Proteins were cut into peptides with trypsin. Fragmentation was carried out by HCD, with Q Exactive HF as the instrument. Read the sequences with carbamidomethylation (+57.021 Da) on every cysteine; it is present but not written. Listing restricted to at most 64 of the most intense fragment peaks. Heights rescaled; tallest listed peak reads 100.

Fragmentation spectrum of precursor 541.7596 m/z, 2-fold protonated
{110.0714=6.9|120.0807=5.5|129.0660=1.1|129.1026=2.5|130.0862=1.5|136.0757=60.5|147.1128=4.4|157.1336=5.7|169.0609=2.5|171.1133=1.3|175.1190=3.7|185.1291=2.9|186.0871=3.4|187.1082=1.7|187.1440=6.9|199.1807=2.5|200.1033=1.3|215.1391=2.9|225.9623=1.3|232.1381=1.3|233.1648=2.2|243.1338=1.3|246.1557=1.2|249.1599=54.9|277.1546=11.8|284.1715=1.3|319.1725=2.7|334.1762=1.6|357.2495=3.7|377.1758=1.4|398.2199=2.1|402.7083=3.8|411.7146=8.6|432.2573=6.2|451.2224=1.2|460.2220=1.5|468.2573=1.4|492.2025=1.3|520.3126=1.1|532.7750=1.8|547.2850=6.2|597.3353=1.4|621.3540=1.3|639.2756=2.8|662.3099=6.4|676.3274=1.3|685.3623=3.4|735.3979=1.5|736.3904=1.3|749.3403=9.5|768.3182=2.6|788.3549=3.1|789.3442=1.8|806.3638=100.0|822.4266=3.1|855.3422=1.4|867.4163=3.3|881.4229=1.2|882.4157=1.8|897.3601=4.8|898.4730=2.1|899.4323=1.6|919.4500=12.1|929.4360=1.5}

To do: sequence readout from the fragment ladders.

The neutral mass of the precursor (m/z 541.7596, 2+) is 1081.505 Da.

y ladder as read from the C-terminus, with water plus a proton (19.018) as the base:
y1 175.1190: +156.1012 = R
y2 232.1381: +57.0191 = G
y3 319.1725: +87.0344 = S
y4 432.2573: +113.0848 = L/I
y5 547.2850: +115.0277 = D
y6 662.3099: +115.0249 = D
y7 749.3403: +87.0304 = S
y8 806.3638: +57.0235 = G
y9 919.4500: +113.0862 = L/I
Final y -> MH+: 163.06 = Y

b series, N-terminal end first, starting from the mass of a proton (1.007):
b2 277.1546: +276.1473 = possibly L/I + Y
b3 334.1762: +57.0216 = G

Assigned peptide YLGSDDLSGR, theoretical mass 1081.504 Da. The steps do not tell L from I, so the letters chosen there are not shown by the ladders.

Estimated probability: 99%
Peak annotations: Y immonium (136.0757) | int. LG (171.1133) | y1 (175.1190) | y2 (232.1381) | a2 (249.1599) | b2 (277.1546) | y3 (319.1725) | b3 (334.1762) | y4 (432.2573) | y9-H2O 2+ (451.2224) | y5 (547.2850) | y6 (662.3099) | y7 (749.3403) | y8-H2O (788.3549) | y8-NH3 (789.3442) | y8 (806.3638) | y9 (919.4500)